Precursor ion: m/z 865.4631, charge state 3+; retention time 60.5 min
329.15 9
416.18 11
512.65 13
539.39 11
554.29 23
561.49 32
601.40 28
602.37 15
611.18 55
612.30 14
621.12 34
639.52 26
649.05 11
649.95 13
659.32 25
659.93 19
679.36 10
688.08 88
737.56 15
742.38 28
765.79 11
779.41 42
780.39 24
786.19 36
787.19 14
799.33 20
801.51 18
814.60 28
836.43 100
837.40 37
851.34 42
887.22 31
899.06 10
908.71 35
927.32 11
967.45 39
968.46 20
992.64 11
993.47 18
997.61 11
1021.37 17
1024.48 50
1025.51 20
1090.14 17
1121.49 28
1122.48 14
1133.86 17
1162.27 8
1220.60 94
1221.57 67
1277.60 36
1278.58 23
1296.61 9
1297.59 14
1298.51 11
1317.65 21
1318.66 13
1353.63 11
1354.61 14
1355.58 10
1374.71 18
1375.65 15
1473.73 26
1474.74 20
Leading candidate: [TMT6plex]-GETGPAGPAGPVGPVGAR[Deamidated]GPAGPQGPR 0.90
Chemical formula: C109[13C]4H181N34[15N]O35
Matched intensity: 71%
Cleavages seen: 14 of 26
Measured neutral mass: 2593.367 Da
Order not fixed by the main ion series: G1-E2, T3-A6, P8-A9, P11-G13, P14-G16, P20-A21, P23-Q24, P26-R27
Annotated peaks: 329.15 (y3), 554.29 (y5), 611.18 (y6), 779.41 (y8), 836.43 (y9), 993.47 (y10), 1317.65 (y14), 659.32 (y14^2), 786.19 (y17^2), 814.60 (y18^2), 927.32 (y21^2), 1090.14 (y25^2), 416.18 (b2), 742.38 (b6), 799.33 (b7), 967.45 (b9), 1024.48 (b10), 1277.60 (b13), 639.52 (b13^2), 765.79 (b16^2), 801.51 (b17^2), 908.71 (b19^2), 992.64 (b21^2), 1133.86 (b24^2), 1162.27 (b25^2), 561.49 (y12^2 or b11^2), 688.08 (y15^2 or b14^2), 737.56 (y16^2 or b15^2), 1121.49 (y12 or b11), 1220.60 (y13 or b12), 1374.71 (y15 or b14), 1473.73 (y16 or b15), 612.30 (y6 M+1), 780.39 (y8 M+1), 837.40 (y9 M+1), 968.46 (b9 M+1), 1025.51 (b10 M+1), 1278.58 (b13 M+1), 1318.66 (y14 M+1)

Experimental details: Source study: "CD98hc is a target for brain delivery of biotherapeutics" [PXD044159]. Species sampled: Homo sapiens. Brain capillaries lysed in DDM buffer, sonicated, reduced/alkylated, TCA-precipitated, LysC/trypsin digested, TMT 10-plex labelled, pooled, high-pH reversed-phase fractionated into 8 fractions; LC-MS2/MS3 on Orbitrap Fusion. Digestion protease: trypsin. Mass spectrometer: Orbitrap Fusion. Fragmentation method: CID. Expect fragment mass errors of up to 0.5 m/z.